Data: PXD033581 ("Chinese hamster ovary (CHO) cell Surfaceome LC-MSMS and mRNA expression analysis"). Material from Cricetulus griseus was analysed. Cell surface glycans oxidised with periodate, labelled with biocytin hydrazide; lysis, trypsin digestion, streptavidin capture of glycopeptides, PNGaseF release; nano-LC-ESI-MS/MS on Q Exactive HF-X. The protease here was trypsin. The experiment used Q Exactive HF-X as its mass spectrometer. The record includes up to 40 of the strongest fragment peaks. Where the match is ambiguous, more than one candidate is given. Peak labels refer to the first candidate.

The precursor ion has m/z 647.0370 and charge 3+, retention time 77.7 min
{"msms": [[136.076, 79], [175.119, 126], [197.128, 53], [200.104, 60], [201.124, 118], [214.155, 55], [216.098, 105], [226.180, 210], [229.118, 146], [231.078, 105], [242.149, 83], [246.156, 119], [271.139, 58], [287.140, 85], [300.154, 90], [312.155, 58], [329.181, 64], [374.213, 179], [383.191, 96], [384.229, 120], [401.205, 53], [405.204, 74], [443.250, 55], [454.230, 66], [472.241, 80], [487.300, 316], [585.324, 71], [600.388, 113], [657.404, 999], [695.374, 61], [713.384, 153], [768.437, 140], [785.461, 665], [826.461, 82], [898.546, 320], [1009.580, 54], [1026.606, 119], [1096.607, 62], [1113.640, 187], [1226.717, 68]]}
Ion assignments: 657.404: y6, 785.461: y7, 898.546: y8, 487.300: y4, 1113.640: y10, 374.213: y3, 713.384: b7, 229.118: b2, 768.437: y7-NH3, 175.119: y1, 246.156: y2, 1026.606: y9, 201.124: a2, 600.388: y5, 216.098: internal SQ, 242.149: internal QL, 826.461: b8, 585.324: b6, 1226.717: y11, 329.181: internal QLS, 1096.607: y10-NH3, 695.374: b7-H2O, 200.104: internal AQ, 271.139: internal AAQ, 214.155: internal QL-CO, 443.250: b4, 1009.580: y9-NH3, 401.205: internal N(+0.98)LTA
Possible identities:
1) LN(+0.98)LTAAQLSQLQGLLQAR (near certain)
Molecular formula: C84H147N25O27
Calculated mass: 1938.0898 Da
Intensity explained: 81%
Cleavages seen: 14 of 17
Source protein: EMILIN-1 (Emilin1, G3GXS2)
Protein positions: 561-578
Measured neutral mass: 1938.089 Da
Stretches of unproven order: L1-N2, L3-T4